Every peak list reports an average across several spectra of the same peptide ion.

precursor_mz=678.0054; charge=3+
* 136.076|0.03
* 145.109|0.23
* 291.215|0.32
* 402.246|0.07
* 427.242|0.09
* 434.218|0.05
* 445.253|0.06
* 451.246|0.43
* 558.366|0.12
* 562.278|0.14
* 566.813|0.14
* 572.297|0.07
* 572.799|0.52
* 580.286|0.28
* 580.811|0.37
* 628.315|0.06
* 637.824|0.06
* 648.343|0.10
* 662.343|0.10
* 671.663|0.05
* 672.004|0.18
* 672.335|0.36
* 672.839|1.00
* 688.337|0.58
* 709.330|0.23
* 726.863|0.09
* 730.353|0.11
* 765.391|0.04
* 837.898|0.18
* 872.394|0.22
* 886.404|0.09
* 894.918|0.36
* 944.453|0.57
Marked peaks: [(291.215, "y1 +K(itraq4)"), (451.246, "y2 +C(cam)"), (580.286, "y3 +E"), (709.330, "y4 +E"), (872.394, "y5 +Y"), (572.799, "y6++ +K(itraq4)"), (672.839, "y8++ +AE"), (730.353, "y9++ +D"), (837.898, "y11++ +SQ"), (894.918, "y12++ +N"), (445.253, "b3 +(itraq4)-VNS"), (688.337, "b5 +QD"), (580.811, "b8++ +AEK(itraq4)"), (662.343, "b9++ +Y"), (726.863, "b10++ +E"), (434.218, "y2-NH3"), (562.278, "y3-H2O"), (628.315, "y7-H2O++"), (886.404, "y12-NH3++"), (427.242, "b3-H2O"), (572.297, "b8-NH3++"), (672.004, "precursor-H2O+++"), (672.335, "precursor-NH3+++"), (402.246, "int(EK(itraq4))"), (136.076, "imm. Y"), (145.109, "intact tag")]
Plausible peptides: {"(itraq4)-VNSQDAEK(itraq4)YEEC(cam)K(itraq4)": "99%"}
Modified residues: an iTRAQ 4-plex tag on the N-terminus, an iTRAQ 4-plex tag on K8, carbamidomethylation on C12 and an iTRAQ 4-plex tag on K13 | Formula: C77[13C]9H138N21[15N]3O30S | Matched intensity: 85% | Backbone bonds with an ion: 11 of 12 | Species: Plasmodium falciparum | Order not shown by the fragments: A6-E7

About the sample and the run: Sample from Plasmodium falciparum. The technique used to fragment the peptides was HCD.